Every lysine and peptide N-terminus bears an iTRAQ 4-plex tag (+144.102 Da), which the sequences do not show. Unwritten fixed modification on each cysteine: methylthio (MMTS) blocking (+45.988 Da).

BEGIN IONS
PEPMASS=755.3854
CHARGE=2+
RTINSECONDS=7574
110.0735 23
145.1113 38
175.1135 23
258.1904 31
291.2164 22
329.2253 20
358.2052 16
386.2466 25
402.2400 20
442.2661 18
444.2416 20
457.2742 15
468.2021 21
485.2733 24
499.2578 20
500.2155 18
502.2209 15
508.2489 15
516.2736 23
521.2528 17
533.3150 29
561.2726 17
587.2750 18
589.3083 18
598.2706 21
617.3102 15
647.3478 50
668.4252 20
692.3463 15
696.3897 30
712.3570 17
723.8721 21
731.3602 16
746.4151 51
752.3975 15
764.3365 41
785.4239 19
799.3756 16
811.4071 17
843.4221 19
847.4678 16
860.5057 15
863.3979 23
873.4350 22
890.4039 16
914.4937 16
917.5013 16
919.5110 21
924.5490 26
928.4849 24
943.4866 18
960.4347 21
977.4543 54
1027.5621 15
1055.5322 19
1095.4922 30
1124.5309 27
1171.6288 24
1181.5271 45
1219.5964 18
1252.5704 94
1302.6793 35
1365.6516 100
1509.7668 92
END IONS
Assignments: {"y1": 175.1135, "y4": 402.2400, "y6": 516.2736, "y8": 764.3365, "y10": 977.4543, "y11": 1124.5309, "y12": 1181.5271, "y13": 1252.5704, "b1": 258.1904, "b2": 329.2253, "b3": 386.2466, "b4": 533.3150, "b5": 647.3478, "b6": 746.4151, "y6-17": 499.2578, "y10-17": 960.4347, "prec": 1509.7668}
Assignment: LAGFNVCVGGGLGR (prob. 0.90)
Modifications: only the fixed ones
Molecular formula: C62[13C]3H108N19[15N]O17S2
Error: -10.0 ppm
Explained intensity: 40%
From protein: Sulfite reductase [NADPH] hemoprotein beta-component (cysI, B5EQW2)
Location: 238-251
Protein's organism: Acidithiobacillus ferrooxidans
Precursor neutral mass: 1508.756 Da
Order not fixed by the main ion series: C7-V8, G11-G13

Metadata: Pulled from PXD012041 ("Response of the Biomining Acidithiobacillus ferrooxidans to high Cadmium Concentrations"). Biological source: Acidithiobacillus ferrooxidans ATCC 53993. Conditions of this sample: strain: ATCC 53993; material: cells; itraq mix: control (114), adapted to 100 mM CdSO4 (115), 60 min shock in 75 mM CdSO4 (116). Protein digestion was performed with trypsin. Acquisition instrument: TripleTOF 5600.